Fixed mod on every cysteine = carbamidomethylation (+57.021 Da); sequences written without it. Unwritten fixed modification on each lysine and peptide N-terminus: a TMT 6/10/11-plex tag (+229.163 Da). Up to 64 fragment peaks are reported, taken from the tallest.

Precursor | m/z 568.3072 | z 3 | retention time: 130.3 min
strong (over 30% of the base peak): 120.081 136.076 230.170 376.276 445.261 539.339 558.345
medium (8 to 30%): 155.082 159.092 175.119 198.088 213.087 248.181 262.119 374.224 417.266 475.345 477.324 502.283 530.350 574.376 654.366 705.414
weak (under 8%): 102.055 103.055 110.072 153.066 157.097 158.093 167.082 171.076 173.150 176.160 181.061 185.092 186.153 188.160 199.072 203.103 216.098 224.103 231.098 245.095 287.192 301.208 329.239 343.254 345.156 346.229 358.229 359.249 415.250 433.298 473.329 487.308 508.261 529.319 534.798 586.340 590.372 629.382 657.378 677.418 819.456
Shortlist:
  GSAIFNTEDYK (near certain)
Modified residues: only the fixed ones
Chemical formula: C71[13C]8H121N15[15N]2O24
Calculated monoisotopic mass: 1701.8979 Da
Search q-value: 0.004
Species: Emiliania huxleyi
Neutral mass: 1701.900 Da
Cleavage: one end was not made by the enzyme
Fragment assignments: immonium E (102.055), immonium F (120.081), immonium Y (136.076), internal NT-H2O (198.088), internal TE-CO (203.103), internal TE-H2O (213.087), internal NT (216.098), intact tag (230.170), internal TE (231.098), internal FN (262.119), b1 (287.192), a2 (346.229), y1-NH3 (359.249), b2 (374.224), y1 (376.276), a3 (417.266), b3 (445.261), a4 (530.350), y2 (539.339), b4 (558.345), y3 (654.366), a5 (677.418), b5 (705.414), b6 (819.456)

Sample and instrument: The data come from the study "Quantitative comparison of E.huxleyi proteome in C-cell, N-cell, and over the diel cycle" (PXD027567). organism=Emiliania huxleyi. Proteolysis: trypsin. Tandem mass spectra were obtained on Q Exactive HF by means of HCD fragmentation.